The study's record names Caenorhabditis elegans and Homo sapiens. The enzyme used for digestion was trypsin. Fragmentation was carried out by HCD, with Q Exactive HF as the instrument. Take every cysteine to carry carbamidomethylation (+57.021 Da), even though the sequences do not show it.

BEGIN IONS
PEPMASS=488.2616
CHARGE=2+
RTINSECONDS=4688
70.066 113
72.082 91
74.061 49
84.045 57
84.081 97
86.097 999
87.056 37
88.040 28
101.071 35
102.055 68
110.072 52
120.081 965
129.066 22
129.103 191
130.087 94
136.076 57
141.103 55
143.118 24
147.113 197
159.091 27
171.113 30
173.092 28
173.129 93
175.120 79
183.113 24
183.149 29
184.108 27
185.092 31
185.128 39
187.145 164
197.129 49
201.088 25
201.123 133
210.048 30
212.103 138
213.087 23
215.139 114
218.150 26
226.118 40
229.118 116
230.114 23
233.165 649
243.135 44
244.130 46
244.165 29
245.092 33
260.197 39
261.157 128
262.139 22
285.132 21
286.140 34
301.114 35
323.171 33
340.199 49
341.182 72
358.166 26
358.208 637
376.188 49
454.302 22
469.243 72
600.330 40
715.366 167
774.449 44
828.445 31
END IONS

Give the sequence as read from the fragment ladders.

From precursor m/z 488.2616 and charge 2+, the neutral mass comes to 974.509 Da.

y series read C-terminus first; origin at water plus a proton (19.018):
y1 147.113: +128.095 = K
y3 358.208: +211.095 = maybe N + P; order not shown
y5 600.330: +242.122 = maybe E + L/I, or K + N; order not shown
y7 828.445: +228.115 = maybe D + L/I, or E + V; order not shown
Delta (MH+ - last y): 147.07 = F

With a proton (1.007) as the starting point, the b ladder from the N-terminus reads:
b2 261.157: +260.150 = maybe F + L/I; order not shown
b3 376.188: +115.031 = D
b 715.366: +339.178 = a gap (residues unknown)
From the last b ion to the whole peptide (MH+ - H2O): 242.14 = maybe E + L/I, or K + N; order not shown

From b 261.157, y 828.445 and the neutral mass: 113.08 = L/I
From b 715.366, y 358.208 and the neutral mass: 97.05 = P
From b 715.366, y 147.113 and the neutral mass: 114.04 = N

What the steps support is FLD(242.122 Da)PNK; they leave the rest open. Each L may be isoleucine.

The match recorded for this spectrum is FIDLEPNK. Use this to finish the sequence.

LE weighs 242.127, for the gap of 242.122.
Peptide mass: 974.507 Da (calculated).

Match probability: 0.99
Fragment matches:
147.113	y1
358.208	y3
244.130	y4(2+)
600.330	y5
828.445	y7
261.157	b2
376.188	b3
715.366	b6
129.103	y1-H2O
130.087	y1-NH3
340.199	y3-H2O
341.182	y3-NH3
469.243	y4-H2O
233.165	a2
184.108	int(PN-CO)
201.123	int(ID-CO)
212.103	int(PN)
215.139	int(LE-CO)
229.118	int(ID)
243.135	int(LE)
70.066	immonium P
84.045	immonium E-H2O
84.081	immonium K-NH3
86.097	immonium L/I
87.056	immonium N
88.040	immonium D
102.055	immonium E
120.081	immonium F